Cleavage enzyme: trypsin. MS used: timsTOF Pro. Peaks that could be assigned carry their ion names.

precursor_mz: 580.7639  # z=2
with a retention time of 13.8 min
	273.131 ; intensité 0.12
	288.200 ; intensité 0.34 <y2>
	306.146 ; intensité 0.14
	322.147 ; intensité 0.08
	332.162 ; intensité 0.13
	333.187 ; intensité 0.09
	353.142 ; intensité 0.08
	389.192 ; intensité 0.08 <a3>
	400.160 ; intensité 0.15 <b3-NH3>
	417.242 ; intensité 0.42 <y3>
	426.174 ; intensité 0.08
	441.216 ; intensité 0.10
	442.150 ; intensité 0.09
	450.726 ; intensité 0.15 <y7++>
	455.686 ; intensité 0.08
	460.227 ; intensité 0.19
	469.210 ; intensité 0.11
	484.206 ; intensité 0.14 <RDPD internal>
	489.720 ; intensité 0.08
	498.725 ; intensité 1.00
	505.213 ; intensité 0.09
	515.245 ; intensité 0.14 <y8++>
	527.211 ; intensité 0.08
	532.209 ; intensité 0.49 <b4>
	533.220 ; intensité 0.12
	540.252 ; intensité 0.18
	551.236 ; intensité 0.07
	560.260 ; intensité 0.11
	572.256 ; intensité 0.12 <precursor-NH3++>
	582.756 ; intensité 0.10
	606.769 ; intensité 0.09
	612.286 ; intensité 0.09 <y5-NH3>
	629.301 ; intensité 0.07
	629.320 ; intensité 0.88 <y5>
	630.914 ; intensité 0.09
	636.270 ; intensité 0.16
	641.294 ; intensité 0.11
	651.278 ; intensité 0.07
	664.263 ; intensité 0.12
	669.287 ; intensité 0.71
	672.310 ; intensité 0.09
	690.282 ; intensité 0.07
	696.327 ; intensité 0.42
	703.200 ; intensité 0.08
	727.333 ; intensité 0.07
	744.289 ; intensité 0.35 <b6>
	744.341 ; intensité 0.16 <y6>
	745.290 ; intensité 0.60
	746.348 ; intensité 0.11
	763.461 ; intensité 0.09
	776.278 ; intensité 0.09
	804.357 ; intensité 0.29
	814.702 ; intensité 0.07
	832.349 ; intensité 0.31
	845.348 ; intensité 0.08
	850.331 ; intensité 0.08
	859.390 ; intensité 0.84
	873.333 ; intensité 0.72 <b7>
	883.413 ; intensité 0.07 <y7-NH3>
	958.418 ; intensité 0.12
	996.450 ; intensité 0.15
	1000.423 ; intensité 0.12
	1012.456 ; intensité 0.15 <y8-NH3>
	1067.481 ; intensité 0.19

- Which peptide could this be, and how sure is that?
  MERDPDELR
Estimated confidence: firm

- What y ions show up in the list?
  y2, y3, y5, y6, y7 and y8.